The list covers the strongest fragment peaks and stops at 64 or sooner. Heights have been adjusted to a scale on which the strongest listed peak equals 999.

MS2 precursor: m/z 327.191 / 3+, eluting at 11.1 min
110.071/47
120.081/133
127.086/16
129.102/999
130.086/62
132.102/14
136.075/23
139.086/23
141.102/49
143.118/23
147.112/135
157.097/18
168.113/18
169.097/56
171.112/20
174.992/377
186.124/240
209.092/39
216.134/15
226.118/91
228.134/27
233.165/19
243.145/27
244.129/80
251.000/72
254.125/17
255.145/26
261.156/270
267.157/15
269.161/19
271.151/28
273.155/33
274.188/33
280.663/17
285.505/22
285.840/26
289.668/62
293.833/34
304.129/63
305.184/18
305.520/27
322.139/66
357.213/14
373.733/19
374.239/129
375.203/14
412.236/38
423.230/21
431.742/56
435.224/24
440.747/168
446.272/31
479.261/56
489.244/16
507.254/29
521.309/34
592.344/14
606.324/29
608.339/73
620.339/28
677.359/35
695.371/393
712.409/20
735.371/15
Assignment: VGKSSFINK, 0.99
Modifications: none; Elemental formula: C44H74N12O13; Calculated monoisotopic mass: 978.5498 Da; Cleavages seen: 8 of 8; Taxon: Homo sapiens; Observed mass: 978.551 Da
Matched peaks:
y1: 147.112
y2: 261.156
y3: 374.239
y4: 521.309
y5: 608.339
y6: 695.371
y7²⁺: 412.236
y8²⁺: 440.747
b2: 157.097
b6: 606.324
y1-NH3: 130.086
y2-H2O: 243.145
y2-NH3: 244.129
y3-NH3: 357.213
y6-H2O: 677.359
y8-H2O²⁺: 431.742
b2-H2O: 139.086
a2: 129.102
internal-GK: 186.124
internal-KS: 216.134
internal-IN: 228.134
internal-GKS-H2O: 255.145
internal-GKS: 273.155
internal-SSF-H2O: 304.129
internal-SSF: 322.139
internal-FIN: 375.203
internal-SSFI: 435.224
F immonium: 120.081

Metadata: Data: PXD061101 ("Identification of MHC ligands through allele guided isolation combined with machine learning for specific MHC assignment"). This sample is of Homo sapiens origin. Conditions of this sample: strain: LP-1; material: cell line MHC class I immunopeptides; extract: sequential acetonitrile elution (mix). Digestion enzyme: none used. Setup: Q Exactive, HCD.